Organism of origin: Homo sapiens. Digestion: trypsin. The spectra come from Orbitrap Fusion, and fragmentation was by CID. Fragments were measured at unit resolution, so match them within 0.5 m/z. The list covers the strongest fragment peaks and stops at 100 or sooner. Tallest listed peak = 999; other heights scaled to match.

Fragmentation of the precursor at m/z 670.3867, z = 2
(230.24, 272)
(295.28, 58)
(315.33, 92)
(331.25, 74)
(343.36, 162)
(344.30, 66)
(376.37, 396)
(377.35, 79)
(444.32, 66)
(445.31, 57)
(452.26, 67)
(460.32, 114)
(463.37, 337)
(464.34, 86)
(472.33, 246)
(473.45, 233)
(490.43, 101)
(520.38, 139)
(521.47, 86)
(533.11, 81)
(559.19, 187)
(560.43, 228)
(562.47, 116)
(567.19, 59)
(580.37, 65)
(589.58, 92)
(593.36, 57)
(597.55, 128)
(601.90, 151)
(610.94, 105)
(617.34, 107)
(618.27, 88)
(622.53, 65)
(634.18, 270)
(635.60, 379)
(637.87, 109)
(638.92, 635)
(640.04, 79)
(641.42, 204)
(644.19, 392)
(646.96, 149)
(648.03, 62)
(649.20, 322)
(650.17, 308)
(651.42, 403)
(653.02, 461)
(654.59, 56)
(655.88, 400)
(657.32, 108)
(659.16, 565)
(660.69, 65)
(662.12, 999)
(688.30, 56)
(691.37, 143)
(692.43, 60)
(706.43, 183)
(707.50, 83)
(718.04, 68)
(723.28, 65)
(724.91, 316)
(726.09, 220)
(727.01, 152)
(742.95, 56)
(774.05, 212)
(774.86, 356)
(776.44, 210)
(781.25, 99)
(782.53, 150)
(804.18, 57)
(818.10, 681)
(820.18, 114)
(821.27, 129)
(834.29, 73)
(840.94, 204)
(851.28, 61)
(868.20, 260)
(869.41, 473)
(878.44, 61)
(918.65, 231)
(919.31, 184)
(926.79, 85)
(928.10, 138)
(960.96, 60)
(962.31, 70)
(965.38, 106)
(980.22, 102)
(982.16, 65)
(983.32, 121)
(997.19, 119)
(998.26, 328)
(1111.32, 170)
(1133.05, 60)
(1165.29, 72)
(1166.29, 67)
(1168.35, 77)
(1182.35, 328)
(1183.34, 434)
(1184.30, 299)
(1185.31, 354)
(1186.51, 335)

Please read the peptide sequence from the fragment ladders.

Precursor neutral mass is 1338.759 Da (m/z 670.3867, charge state 2+).

y ladder as read from the C-terminus, with water plus a proton (19.018) as the base:
y1 376.37: +357.35 = K(+229.16)
y2 463.37: +87.00 = S
y3 520.38: +57.01 = G
y4 634.18: +113.80 = N
y5 781.25: +147.07 = F
Intact peptide (MH+) less the final y ion: 558.52 = an unresolved gap

With a proton (1.007) as the starting point, the b ladder from the N-terminus reads:
b1 343.36: +342.35 = L/I with the terminal +229.16
b2 472.33: +128.97 = E
b3 559.19: +86.86 = S
b4 706.43: +147.24 = F

The spectrum matches [TMT6plex]-LESFNGSK[TMT6plex], whose calculated mass is 1338.755 Da. Caveat: nothing in these steps tells L from I.

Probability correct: 99%
Peak identities: 376.37 (y1) | 463.37 (y2) | 634.18 (y4) | 472.33 (b2) | 559.19 (b3) | 706.43 (b4) | 343.36 (b1) | 520.38 (y3) | 617.34 (y4-NH3) | 781.25 (y5) | 315.33 (a1) | 464.34 (y2 13C) | 707.50 (b4 13C) | 377.35 (y1 13C) | 444.32 (a2) | 688.30 (b4-H2O)